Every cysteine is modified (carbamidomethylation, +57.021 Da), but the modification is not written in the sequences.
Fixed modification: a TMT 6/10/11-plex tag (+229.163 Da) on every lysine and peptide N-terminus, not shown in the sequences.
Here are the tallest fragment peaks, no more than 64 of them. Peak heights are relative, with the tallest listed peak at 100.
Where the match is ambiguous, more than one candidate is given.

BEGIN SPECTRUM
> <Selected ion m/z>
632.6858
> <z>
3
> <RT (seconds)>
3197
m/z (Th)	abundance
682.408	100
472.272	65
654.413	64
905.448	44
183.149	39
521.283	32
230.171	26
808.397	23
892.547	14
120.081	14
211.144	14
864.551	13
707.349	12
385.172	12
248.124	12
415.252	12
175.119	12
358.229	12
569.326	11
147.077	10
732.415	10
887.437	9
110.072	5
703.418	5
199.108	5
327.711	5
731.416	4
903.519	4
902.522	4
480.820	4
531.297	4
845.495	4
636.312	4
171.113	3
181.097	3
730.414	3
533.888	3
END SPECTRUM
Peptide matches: {"QGGPIPIVPTADFQAR": "very strong"}
Chemical formula: C83[13C]4H139N22[15N]O24
Error: -5.9 ppm
Matched intensity: 87%
Bond coverage: 12 of 15
Source protein: glutamate dehydrogenase [NAD(P)(+)] (glud1b, Q6P3L9)
Measured neutral mass: 1895.036 Da
Peak labels:
imm F: 120.081
internal PT-CO: 171.113
y1: 175.119
internal PT-H2O: 181.097
internal PI-CO: 183.149
internal PT: 199.108
internal PI: 211.144
tag ion: 230.171
b1: 358.229
internal PTAD: 385.172
b2: 415.252
b3: 472.272
y4: 521.283
b4: 569.326
y5: 636.312
a5: 654.413
b5: 682.408
y6: 707.349
y7: 808.397
a7: 864.551
y8-H2O: 887.437
b7: 892.547
y8: 905.448

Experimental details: Species sampled: Danio rerio. Sample details: material: liver; time: 21 days exposure. Proteins were cut into peptides with trypsin. The measurements were made on Q Exactive.